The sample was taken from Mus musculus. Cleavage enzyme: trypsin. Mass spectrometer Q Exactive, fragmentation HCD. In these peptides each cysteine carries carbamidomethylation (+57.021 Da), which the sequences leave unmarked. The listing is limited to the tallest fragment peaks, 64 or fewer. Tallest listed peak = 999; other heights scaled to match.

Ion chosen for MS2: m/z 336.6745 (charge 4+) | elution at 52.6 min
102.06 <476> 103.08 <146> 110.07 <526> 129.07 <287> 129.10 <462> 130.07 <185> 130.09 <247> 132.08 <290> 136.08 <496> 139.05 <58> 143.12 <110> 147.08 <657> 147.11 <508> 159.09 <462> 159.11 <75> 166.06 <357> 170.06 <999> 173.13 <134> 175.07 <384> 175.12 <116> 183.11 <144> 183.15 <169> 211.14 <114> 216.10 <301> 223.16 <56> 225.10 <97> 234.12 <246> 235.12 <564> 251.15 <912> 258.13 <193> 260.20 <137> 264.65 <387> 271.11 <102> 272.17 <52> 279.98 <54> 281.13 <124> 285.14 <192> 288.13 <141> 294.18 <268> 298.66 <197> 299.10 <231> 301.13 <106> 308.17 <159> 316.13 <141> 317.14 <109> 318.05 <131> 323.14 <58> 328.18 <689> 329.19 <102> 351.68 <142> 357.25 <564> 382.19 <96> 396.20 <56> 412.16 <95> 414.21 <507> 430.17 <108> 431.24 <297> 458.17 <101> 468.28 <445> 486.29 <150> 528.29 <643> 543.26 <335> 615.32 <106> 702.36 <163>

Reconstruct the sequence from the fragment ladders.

A precursor at m/z 336.6745 with charge 4+ means a neutral mass of 1342.669 Da.

y series, C-terminal end first, starting from the mass of water plus a proton (19.018):
y1 147.11: +128.09 = K
y2 294.18: +147.07 = F
y3 431.24: +137.06 = H
y4 528.29: +97.05 = P
y5 615.32: +87.03 = S
y6 702.36: +87.04 = S
Between the last y ion and the whole peptide (MH+): 641.32 = a gap (residues unknown)

Starting from a proton (1.007), the b series reads from the N-terminus:
b2 251.15: +250.14 = a gap that fits H + L/I (order open)
b3 414.21: +163.06 = Y
b4 543.26: +129.05 = E

From b 543.26, y 702.36 and the neutral mass: 99.06 = V

Putting the steps together: [250.14]YEVSSPHFK. This is not a full sequence.

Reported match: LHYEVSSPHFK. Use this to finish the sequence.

The gap of 250.14 is LH, calculated 250.143.
The whole peptide comes to 1342.667 Da, against 1342.669 measured.

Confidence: 0.99
Ions assigned:
| m/z | ion |
|---|---|
| 102.06 | immonium E |
| 110.07 | immonium H |
| 129.10 | y1-H2O |
| 130.09 | y1-NH3 |
| 136.08 | immonium Y |
| 147.11 | y1 |
| 223.16 | a2 |
| 251.15 | b2 |
| 264.65 | y4^2 |
| 294.18 | y2 |
| 308.17 | y5^2 |
| 351.68 | y6^2 |
| 382.19 | PHF internal |
| 396.20 | b3-H2O |
| 412.16 | HYE-H2O internal |
| 414.21 | b3 |
| 430.17 | HYE internal |
| 431.24 | y3 |
| 528.29 | y4 |
| 543.26 | b4 |
| 615.32 | y5 |
| 702.36 | y6 |